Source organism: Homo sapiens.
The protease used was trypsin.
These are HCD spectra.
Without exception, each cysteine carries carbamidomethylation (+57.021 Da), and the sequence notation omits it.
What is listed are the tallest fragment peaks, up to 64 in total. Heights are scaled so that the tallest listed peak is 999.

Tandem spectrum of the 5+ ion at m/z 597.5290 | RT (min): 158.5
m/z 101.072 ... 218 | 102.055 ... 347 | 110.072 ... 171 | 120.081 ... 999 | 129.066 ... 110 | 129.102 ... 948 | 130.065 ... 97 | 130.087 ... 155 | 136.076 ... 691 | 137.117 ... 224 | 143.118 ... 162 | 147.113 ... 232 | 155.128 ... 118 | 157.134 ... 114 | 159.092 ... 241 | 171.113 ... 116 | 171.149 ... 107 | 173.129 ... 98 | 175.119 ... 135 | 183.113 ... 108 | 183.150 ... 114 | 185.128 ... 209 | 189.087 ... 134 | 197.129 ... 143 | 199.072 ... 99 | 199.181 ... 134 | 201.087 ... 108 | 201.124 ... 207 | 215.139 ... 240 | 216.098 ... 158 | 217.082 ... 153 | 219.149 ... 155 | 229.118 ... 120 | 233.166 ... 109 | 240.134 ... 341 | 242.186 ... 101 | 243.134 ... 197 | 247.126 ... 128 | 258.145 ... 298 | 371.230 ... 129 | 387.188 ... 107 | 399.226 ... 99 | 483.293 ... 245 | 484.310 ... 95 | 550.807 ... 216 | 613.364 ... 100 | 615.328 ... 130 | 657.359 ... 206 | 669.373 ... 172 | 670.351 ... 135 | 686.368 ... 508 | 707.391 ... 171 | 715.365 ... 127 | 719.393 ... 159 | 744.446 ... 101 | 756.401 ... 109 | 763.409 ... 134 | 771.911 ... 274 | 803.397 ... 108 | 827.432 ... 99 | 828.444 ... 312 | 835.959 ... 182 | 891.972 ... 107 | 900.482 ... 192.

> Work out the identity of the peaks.
147.113 is y1 +K, 550.807 is y9++, 615.328 is y10++ +E, 707.391 is y12++ +AI, 771.911 is y13++ +E, 835.959 is y14++ +K, 900.482 is y15++ +E, 686.368 is y18+++ +SGL, 719.393 is y19+++ +V, 242.186 is b2 +LK, 371.230 is b3 +E, 484.310 is b4 +L, 613.364 is b5 +E, 828.444 is b7 +SQ, 657.359 is b12++, 129.102 is y1-H2O, 130.087 is y1-NH3, 258.145 is y2-NH3, 891.972 is y15-NH3++, 387.188 is int(EKE), 101.072 is imm(Q), 102.055 is imm(E)

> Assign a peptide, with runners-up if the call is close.
LKELESQVSGLEKEAIELREAVEQQK
Assignment confidence: 99%

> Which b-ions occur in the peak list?
b2, b3, b4, b5, b7 and b12.

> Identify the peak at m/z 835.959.
What appears at m/z 835.959 is y14++, namely the last 14 residues (KEAIELREAVEQQK), charge 2+.